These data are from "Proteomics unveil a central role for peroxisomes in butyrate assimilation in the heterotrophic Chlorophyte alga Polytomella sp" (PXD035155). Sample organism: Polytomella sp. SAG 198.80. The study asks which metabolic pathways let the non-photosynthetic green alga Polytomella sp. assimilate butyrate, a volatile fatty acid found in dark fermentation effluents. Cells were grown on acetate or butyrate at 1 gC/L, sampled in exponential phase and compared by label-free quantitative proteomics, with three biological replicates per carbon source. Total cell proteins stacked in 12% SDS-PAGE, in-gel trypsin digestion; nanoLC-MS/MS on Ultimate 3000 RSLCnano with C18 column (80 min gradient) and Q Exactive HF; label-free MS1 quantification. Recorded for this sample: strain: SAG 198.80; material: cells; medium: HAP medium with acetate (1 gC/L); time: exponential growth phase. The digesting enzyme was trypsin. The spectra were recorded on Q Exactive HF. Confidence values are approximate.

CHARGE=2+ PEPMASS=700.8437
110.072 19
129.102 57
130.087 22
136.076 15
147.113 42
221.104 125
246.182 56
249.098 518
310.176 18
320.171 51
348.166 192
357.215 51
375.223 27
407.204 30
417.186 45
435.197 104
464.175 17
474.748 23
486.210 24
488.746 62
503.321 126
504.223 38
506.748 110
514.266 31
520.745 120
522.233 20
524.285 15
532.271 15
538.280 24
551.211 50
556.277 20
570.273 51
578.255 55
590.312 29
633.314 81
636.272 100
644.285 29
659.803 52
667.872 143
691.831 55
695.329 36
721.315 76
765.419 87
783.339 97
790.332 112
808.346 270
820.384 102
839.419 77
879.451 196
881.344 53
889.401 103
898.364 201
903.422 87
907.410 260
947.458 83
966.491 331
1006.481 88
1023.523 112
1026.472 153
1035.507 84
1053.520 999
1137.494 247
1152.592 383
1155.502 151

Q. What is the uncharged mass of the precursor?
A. With 1.00728 as the proton mass, (m/z − 1.00728) × 2 = 1399.673 Da.

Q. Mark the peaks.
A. 147.113 -> y1, 246.182 -> y2, 375.223 -> y3, 503.321 -> y4, 765.419 -> y6, 879.451 -> y7, 966.491 -> y8, 1053.520 -> y9, 1152.592 -> y10, 249.098 -> b2, 348.166 -> b3, 435.197 -> b4, 522.233 -> b5, 636.272 -> b6, 783.339 -> b7, 898.364 -> b8, 1026.472 -> b9, 1155.502 -> b10, 578.255 -> b10++, 129.102 -> y1-H2O, 130.087 -> y1-NH3, 357.215 -> y3-H2O, 474.748 -> y8-H2O++, 1035.507 -> y9-H2O, 417.186 -> b4-H2O, 504.223 -> b5-H2O, 881.344 -> b8-NH3, 1137.494 -> b10-H2O, 221.104 -> a2, 320.171 -> a3, 407.204 -> a4, 691.831 -> precursor-H2O++, 464.175 -> internal-SNFD, 110.072 -> imm H

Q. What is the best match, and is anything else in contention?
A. (pyro)-QHVSSNFDKEVK
Confidence in the match: 99%
Next best: none in contention